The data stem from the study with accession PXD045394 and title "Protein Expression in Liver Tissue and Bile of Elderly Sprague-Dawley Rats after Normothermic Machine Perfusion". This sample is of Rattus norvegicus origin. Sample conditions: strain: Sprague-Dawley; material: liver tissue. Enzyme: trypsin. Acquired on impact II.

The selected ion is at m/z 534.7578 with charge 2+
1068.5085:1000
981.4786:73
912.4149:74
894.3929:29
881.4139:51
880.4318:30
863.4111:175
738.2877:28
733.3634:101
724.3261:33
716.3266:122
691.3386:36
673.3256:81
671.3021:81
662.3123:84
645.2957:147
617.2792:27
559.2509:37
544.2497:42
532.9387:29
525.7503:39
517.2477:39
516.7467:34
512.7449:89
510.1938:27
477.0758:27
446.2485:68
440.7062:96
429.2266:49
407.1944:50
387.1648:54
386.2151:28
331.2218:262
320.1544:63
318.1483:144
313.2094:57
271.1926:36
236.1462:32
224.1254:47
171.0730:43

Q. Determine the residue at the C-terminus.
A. Arginine, R.

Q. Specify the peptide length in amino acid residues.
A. 9 residues long.

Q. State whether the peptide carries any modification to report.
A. Negative.

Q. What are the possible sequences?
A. STFATDDRR - firm, 99%

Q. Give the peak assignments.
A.
- y2-H2O, 313.2094
- b3-H2O, 318.1483
- y2, 331.2218
- internal-DDR, 387.1648
- b4, 407.1944
- y3-NH3, 429.2266
- y3, 446.2485
- parent-H2O++, 525.7503
- y4-NH3, 544.2497
- y5-NH3, 645.2957
- y6, 733.3634
- y7-NH3, 863.4111
- y7, 880.4318
- b8, 894.3929
- y8, 981.4786
- parent, 1068.5085

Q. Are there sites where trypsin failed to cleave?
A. The count is 1, after R8.